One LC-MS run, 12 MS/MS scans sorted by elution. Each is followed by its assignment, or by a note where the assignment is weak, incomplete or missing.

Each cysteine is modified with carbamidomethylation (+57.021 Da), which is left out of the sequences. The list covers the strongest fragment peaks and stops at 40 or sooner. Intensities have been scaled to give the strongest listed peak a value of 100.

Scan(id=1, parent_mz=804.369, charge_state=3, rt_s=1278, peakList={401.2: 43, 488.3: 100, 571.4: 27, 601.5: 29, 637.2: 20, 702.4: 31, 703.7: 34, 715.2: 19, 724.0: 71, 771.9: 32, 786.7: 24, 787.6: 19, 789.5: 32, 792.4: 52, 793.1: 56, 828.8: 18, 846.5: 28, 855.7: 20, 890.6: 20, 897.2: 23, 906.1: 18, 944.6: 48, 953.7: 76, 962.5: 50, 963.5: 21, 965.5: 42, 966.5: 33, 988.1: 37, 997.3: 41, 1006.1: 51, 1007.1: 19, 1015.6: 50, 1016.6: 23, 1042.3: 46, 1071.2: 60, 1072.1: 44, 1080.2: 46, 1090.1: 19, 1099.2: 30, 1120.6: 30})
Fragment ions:
401.2,y3 +PER
488.3,y4 +S
601.5,y5 +L
702.4,y6 +T
789.5,y7 +S
890.6,y8 +T
1120.6,y10 +DD
724.0,y13^2 +PTQ
1042.3,y19^2
1099.2,y20^2 +N
965.5,b9
855.7,b16^2
906.1,b17^2 +T
962.5,b18^2 +L
1006.1,b19^2 +S
715.2,y13-18^2
1090.1,y20-18^2
846.5,b16-18^2
897.2,b17-18^2
953.7,b18-18^2
966.5,b9 isotope
Sequence: TLNPHN[Deamidated]ASEPTQDDTSTLSPER (55%) or TLN[Deamidated]PHNASEPTQDDTSTLSPER (35%)
Precursor neutral mass: 2410.085 Da

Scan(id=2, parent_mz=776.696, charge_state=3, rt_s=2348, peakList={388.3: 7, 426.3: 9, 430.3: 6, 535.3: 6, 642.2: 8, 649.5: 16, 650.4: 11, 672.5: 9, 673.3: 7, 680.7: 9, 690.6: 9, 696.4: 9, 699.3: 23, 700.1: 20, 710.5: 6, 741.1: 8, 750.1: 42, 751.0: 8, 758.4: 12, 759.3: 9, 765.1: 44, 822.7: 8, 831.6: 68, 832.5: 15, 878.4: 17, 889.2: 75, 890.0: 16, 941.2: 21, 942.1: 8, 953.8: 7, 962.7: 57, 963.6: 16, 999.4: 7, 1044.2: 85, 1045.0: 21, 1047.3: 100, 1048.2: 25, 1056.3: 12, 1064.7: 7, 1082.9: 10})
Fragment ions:
430.3,y4
999.4,y10
699.3,y14^2
750.1,y15^2 +T
831.6,y16^2 +Y
889.2,y17^2 +D
962.7,y18^2 +F
1044.2,y19^2 +Y
696.4,y19^3
1056.3,b19^2
388.3,b3-17
535.3,b4-17
1047.3,b19-18^2
Sequence: QLYFDYTPSTLGSSSHNPN[Deamidated]AK (70%) or QLYFDYTPSTLGSSSHN[Deamidated]PNAK (20%)
Precursor neutral mass: 2327.066 Da

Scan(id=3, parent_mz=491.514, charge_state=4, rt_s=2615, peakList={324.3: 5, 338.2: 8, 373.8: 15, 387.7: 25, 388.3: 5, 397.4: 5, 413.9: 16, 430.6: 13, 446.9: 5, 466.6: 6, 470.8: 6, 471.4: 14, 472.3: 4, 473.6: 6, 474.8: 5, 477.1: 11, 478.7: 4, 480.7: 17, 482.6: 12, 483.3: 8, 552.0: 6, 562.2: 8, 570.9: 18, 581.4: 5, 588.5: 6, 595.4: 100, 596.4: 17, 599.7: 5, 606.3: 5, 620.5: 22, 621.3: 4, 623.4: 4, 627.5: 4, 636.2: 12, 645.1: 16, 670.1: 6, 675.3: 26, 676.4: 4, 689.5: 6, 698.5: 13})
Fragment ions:
552.0,y10^2
595.4,y11^2 +S
645.1,y12^2 +V
430.6,y12^3
562.2,b5
675.3,b6 +I
387.7,b7^2 or y7^2
676.4,b6 isotope
Sequence: KFN[Deamidated]GNIVSSELSAAVNRR (65%) or KFNGN[Deamidated]IVSSELSAAVNRR (15%) or something else (20%)
Precursor neutral mass: 1962.027 Da

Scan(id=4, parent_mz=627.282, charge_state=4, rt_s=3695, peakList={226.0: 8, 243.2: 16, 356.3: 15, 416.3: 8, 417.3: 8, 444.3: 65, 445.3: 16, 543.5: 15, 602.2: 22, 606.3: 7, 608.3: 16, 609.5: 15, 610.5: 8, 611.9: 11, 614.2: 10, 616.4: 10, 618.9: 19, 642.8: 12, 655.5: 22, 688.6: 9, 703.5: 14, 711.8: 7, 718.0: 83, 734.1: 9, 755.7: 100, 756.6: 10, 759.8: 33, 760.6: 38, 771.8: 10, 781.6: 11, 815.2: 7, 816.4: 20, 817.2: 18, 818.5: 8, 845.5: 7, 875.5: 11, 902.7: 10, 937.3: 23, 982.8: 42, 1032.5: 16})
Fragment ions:
444.3,y4
543.5,y5 +V
703.5,y6 +C
818.5,y7 +D
875.5,y8 +G
771.8,y14^2
243.2,b2 +NQ
356.3,b3 +L
616.4,b10^2
759.8,b13^2 +SEA
816.4,b14^2 +L
902.7,b16^2 +GD
982.8,b17^2 +C
226.0,b2-17
445.3,y4 isotope
Sequence: NQLPEYGYLDSEALGDCVPSLK, carrying a calcium ion in place of two protons (+37.947 Da) at an undetermined site (40%) or something else (60%)
Precursor neutral mass: 2505.099 Da

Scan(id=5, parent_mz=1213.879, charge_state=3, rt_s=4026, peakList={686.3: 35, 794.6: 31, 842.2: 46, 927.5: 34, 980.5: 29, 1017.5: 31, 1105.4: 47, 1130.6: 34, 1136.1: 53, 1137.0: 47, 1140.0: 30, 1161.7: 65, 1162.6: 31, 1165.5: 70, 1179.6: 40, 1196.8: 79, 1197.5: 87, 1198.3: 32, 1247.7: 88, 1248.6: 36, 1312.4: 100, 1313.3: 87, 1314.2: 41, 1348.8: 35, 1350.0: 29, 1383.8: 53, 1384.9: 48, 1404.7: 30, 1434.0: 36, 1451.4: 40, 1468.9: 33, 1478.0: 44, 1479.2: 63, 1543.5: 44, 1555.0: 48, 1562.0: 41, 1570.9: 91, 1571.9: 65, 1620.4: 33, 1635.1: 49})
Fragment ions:
980.5,y9
1247.7,y12 +PGI
1312.4,y24^2
1383.8,y26^2 +AA
1434.0,y27^2 +T
1478.0,y28^2 +S
1570.9,y29^2 +W
1635.1,y30^2 +Q
1136.1,y31^3 +H
686.3,b5
794.6,b14^2
1105.4,b19^2
1161.7,b20^2 +L
1197.5,b21^2 +A
1248.6,y12 isotope
Sequence: AYHQWSTAAPSAYDYTEVELAPGIFANDAISDK plus a calcium ion in place of two protons (+37.947 Da), site not determined (40%) or something else (60%)
Precursor neutral mass: 3638.615 Da

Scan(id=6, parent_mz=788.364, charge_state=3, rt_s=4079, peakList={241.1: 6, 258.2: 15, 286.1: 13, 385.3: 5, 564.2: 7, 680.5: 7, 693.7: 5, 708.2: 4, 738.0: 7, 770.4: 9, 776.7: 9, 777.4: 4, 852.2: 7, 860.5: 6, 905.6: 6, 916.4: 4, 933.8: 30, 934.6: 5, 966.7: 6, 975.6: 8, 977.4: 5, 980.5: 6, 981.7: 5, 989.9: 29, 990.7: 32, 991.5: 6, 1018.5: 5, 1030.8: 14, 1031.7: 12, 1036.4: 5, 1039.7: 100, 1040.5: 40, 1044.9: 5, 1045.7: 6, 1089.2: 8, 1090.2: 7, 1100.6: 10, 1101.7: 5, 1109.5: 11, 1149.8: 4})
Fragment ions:
680.5,y5
852.2,y7 +GD
738.0,y13^2
933.8,y16^2 +FED
989.9,y17^2 +L
1039.7,y18^2 +V
1089.2,y19^2 +V
286.1,b2 +WV
385.3,b3 +V
1044.9,b18^2
1109.5,b19^2 +Q
258.2,a2 or y2-17
1030.8,y18-18^2 or y18-17^2
Sequence: WVVLFEDASEPTVGDEYLQK and a calcium ion in place of two protons (+37.947 Da), position not fixed by the fragments (40%) or something else (60%)
Precursor neutral mass: 2362.070 Da

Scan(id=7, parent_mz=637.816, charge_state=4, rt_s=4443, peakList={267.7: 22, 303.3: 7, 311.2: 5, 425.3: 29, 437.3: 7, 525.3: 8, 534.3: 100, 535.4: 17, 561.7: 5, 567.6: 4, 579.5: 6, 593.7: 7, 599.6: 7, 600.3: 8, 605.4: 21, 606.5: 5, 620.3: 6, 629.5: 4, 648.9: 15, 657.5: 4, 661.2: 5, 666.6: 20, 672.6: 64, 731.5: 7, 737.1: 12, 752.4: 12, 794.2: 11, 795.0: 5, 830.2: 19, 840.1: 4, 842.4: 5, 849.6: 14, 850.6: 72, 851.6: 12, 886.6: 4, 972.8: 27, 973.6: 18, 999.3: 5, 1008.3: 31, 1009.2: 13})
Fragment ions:
437.3,y3 +YVR
534.3,y4 +P
267.7,y4^2
605.4,y5 +A
303.3,y5^2
752.4,y6 +F
849.6,y7 +P
425.3,y7^2
794.2,b12^2
850.6,b13^2 +L
972.8,b15^2 +PF
1008.3,b16^2 +A
525.3,b4-18
535.4,y4 isotope
606.5,y5 isotope
Sequence: ENIWKEPQQTFFLPFAPYVR and a potassium ion in place of a proton (+37.956 Da), position not fixed by the fragments (40%) or something else (60%)
Precursor neutral mass: 2547.235 Da

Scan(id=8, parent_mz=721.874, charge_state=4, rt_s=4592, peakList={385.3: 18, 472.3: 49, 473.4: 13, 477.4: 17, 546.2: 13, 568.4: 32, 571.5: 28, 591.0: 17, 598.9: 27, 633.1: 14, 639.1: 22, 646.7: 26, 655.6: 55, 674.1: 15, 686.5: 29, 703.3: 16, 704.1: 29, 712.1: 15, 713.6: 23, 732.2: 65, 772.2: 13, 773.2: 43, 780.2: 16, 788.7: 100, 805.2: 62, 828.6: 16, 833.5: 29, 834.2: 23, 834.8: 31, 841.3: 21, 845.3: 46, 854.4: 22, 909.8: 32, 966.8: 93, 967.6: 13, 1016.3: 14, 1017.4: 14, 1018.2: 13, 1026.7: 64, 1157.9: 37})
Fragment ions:
385.3,y3 +PLR
472.3,y4 +S
571.5,y5 +V
686.5,y6 +D
833.5,y7 +F
788.7,y13^2
845.3,y14^2 +L
909.8,y15^2 +E
966.8,y16^2 +N
1016.3,y17^2 +V
773.2,y20^3 +GN[Deamidated]N
568.4,b6
854.4,b9 +GN[Deamidated]N
477.4,b10^2 +V
598.9,b12^2 +NE
655.6,b13^2 +L
712.1,b14^2 +I
1026.7,b19^2
1157.9,b21^2 +FD
772.2,b21^3
834.2,b23^3 +VS
805.2,b16^2 or b22^3
473.4,y4 isotope
Sequence: RGPSGLGN[Deamidated]NVNELIDAWKEFDVSPLR (45%) or RGPSGLGNN[Deamidated]VNELIDAWKEFDVSPLR (40%)
Precursor neutral mass: 2883.467 Da

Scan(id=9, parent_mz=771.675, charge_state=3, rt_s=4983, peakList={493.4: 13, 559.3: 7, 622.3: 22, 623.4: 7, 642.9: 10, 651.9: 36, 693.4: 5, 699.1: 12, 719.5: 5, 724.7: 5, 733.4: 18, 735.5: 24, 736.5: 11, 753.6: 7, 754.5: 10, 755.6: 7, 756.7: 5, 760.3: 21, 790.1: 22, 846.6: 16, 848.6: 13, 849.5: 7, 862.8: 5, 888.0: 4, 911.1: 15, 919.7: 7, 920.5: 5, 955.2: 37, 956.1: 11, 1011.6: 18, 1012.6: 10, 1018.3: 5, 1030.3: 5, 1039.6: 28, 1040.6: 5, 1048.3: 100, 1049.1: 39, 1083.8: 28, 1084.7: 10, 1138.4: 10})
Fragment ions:
493.4,y4
622.3,y5 +E
735.5,y6 +L
848.6,y7 +L
1011.6,y8 +Y
919.7,y15^2
955.2,y16^2 +A
1048.3,y18^2 +GE
1083.8,y19^2 +A
651.9,b12^2
733.4,b13^2 +Y
790.1,b14^2 +L
846.6,b15^2 +L
642.9,b12-18^2
623.4,y5 isotope
736.5,y6 isotope
849.5,y7 isotope
1012.6,y8 isotope
Sequence: FAGEANEESTLDYLLENFGR and a potassium ion in place of a proton (+37.956 Da), position not fixed by the fragments (90%)
Precursor neutral mass: 2312.003 Da

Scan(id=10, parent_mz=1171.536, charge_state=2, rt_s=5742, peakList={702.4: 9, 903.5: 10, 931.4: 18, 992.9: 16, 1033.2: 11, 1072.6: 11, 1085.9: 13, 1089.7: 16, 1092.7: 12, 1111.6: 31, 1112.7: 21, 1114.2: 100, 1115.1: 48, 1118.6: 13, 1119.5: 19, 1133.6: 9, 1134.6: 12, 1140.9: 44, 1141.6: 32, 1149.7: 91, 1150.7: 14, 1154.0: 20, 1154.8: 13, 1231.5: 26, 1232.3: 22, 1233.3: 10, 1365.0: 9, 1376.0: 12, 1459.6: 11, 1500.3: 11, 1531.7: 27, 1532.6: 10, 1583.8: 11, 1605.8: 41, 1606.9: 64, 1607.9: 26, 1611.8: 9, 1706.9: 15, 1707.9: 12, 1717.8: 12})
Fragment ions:
1111.6,y9
1605.8,y13
1706.9,y14 +T
1114.2,y18^2
1231.5,b10
1531.7,b13 +TAQ
1717.8,b14 +W
1112.7,y9 isotope
1232.3,b10 isotope
1532.6,b13 isotope
1707.9,y14 isotope
Sequence: DGWNYTPLFDTAQWSFMLK and a sodium ion in place of a proton (+21.982 Da), position not fixed by the fragments (40%) or something else (60%)
Precursor neutral mass: 2341.057 Da

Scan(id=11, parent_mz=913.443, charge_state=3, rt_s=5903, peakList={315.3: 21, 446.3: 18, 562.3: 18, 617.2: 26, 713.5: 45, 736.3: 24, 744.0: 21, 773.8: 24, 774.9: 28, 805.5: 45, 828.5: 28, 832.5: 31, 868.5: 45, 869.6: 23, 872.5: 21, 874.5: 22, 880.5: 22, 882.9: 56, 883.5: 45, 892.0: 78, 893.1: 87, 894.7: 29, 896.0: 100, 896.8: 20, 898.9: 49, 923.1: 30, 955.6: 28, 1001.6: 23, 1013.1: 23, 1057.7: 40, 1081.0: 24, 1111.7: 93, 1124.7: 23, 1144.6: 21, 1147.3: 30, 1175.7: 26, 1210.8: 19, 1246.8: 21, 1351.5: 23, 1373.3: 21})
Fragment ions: no assignments
Sequence: none found
Precursor neutral mass: 2737.307 Da

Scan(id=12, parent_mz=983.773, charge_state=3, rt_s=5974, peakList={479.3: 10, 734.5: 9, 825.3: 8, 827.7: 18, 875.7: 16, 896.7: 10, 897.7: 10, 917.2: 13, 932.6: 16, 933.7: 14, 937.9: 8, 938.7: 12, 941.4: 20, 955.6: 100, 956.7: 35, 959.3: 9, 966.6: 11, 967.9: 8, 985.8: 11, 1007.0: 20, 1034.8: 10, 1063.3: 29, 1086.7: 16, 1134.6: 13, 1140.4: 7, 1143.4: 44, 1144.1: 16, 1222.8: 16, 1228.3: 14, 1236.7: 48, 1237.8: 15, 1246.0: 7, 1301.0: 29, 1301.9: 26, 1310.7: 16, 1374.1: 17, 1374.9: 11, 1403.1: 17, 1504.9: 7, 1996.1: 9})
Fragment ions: no assignments
Sequence: no peptide assigned
Precursor neutral mass: 2948.297 Da

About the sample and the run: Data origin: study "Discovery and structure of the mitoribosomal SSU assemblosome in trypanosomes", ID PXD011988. In terms of species, the sample is from Trypanosoma brucei brucei TREU927. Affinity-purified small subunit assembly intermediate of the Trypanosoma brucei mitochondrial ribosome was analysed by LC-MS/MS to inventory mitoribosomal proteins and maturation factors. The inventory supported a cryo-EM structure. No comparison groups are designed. Sample conditions: strain: TREU927; material: affinity-purified mitoribosomal small subunit assembly intermediate. Protease: trypsin. The mass spectrometer was LTQ Orbitrap Elite. Fragment masses are of low resolution, good to about 0.5 m/z.